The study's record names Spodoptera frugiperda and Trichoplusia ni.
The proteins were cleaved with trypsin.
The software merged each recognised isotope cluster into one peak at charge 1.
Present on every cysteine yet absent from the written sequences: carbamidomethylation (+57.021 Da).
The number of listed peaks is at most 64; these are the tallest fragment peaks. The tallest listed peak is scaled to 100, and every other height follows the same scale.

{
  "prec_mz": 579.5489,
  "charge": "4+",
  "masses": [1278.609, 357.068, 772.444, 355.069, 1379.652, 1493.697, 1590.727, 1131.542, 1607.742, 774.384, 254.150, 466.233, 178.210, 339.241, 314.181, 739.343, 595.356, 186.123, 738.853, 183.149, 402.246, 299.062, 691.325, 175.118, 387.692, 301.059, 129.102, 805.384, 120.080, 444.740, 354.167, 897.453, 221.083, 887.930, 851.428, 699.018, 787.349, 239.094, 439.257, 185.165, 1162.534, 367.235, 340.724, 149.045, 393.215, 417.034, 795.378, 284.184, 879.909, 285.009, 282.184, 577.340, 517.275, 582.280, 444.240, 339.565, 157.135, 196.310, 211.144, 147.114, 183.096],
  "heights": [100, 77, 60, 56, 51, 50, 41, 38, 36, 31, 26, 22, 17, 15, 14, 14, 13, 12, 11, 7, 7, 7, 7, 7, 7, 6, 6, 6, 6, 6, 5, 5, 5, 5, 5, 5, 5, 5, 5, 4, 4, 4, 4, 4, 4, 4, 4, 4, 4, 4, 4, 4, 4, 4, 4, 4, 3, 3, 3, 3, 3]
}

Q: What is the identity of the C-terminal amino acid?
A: Arginine, R.

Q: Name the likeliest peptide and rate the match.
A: GKQPIALNNTFEDDVRDNLR, 99%

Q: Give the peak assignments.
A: immonium F = 120.08; y1 = 175.12; int PI-CO = 183.15; b2 = 186.12; int PI = 211.14; b5-NH3++ = 254.15; b3 = 314.18; y3 = 402.25; y7++ = 444.24; y4 = 517.28; b6-H2O = 577.34; b6 = 595.36; y6 = 772.44; y13-H2O++ = 795.38; y15-NH3++ = 887.93; y9 = 1131.54; y10 = 1278.61; y11 = 1379.65; y12 = 1493.70; y13-NH3 = 1590.73; y13 = 1607.74

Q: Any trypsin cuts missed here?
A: Missed cleavages: 2; C-terminal to K2 and R16.